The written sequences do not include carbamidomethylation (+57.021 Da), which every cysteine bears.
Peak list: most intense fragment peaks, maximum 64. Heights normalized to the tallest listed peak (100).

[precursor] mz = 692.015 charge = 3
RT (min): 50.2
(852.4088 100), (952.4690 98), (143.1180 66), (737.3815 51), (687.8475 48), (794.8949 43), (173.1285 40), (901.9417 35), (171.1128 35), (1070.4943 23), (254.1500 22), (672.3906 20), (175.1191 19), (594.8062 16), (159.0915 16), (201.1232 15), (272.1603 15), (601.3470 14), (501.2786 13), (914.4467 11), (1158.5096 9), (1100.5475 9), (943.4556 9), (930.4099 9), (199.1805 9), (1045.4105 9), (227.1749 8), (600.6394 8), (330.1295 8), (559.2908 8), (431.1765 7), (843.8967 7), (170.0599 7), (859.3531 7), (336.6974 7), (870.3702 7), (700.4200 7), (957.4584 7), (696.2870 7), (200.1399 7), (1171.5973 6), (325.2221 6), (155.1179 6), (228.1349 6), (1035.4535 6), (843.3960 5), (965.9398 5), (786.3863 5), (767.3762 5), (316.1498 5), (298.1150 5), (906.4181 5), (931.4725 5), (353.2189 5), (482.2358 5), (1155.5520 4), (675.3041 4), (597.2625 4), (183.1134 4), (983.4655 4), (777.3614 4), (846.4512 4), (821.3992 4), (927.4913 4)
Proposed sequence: AVTVDDVWASVGSDNLNRR (prob. 0.99)
Modifications: none
Theoretical neutral mass: 2073.0239 Da
Bonds covered: 11 of 18
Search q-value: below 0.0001
Source protein: PLD phosphodiesterase domain-containing protein (FRAAL1744, Q0RPY2)
Protein's organism: Frankia alni
Residues whose order the peaks leave open: A1-V2, S10-V11, G12-D14, N15-R18
Fragment assignments: 143.1180 a2 | 159.0915 imm. W | 171.1128 b2 | 173.1285 internal VT-CO | 175.1191 y1 | 183.1134 internal VT-H2O | 200.1399 internal NL-CO | 201.1232 internal VT | 228.1349 internal NL | 254.1500 b3-H2O | 272.1603 b3 | 316.1498 internal TVD | 330.1295 internal VDD | 336.6974 y5²⁺ | 353.2189 b4-H2O | 431.1765 internal TVDD | 559.2908 y10²⁺ | 594.8062 y11²⁺ | 672.3906 y5 | 687.8475 y12²⁺ | 737.3815 y13²⁺ | 786.3863 y14-NH3²⁺ | 794.8949 y14²⁺ | 843.3960 y15-H2O²⁺ | 843.8967 y15-NH3²⁺ | 852.4088 y15²⁺ | 901.9417 y16²⁺ | 914.4467 y8-NH3 | 931.4725 y8 | 943.4556 y17-H2O²⁺ | 952.4690 y17²⁺ | 1100.5475 y10-NH3
Further peaks fit a co-eluting peptide: WQSLSWDYSGR/2 at m/z 692.81, with 482.2358 y4 | 597.2625 y5 | 870.3702 y7 | 1070.4943 y9

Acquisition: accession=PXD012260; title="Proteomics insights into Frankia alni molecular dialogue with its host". This sample is of Frankia alni ACN14a origin. The sample: strain: ACN14a. Protein digestion was performed with trypsin. Instrument used: Q Exactive.